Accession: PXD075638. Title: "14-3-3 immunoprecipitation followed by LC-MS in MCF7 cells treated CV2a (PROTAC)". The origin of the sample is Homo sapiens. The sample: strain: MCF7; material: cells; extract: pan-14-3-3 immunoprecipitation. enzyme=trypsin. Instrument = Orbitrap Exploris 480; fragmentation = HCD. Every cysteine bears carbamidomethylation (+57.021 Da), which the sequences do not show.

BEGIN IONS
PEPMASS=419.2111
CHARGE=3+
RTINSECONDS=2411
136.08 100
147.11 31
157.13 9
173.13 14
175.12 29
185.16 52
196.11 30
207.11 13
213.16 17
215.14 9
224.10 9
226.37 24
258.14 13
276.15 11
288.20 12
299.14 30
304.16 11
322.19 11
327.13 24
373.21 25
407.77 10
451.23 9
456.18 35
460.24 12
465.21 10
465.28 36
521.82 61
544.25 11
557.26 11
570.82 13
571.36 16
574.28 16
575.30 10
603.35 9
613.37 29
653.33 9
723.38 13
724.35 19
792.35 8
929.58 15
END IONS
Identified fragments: 147.11 [y1], 276.15 [y2], 373.21 [y3], 460.24 [y4], 574.28 [y5], 327.13 [b2], 456.18 [b3], 258.14 [y2-H2O], 557.26 [y5-NH3], 299.14 [a2], 136.08 [immonium Y]
Possible peptides:
  YYEILNSPEK (prob. 99%)
Molecular formula: C58H86N12O19 | Calculated mass: 1254.6132 Da | Error: -1.4 ppm | Share of listed intensity explained: 37% | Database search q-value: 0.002 | Cleavage: one end was not made by the enzyme | Order not fixed by the main ion series: none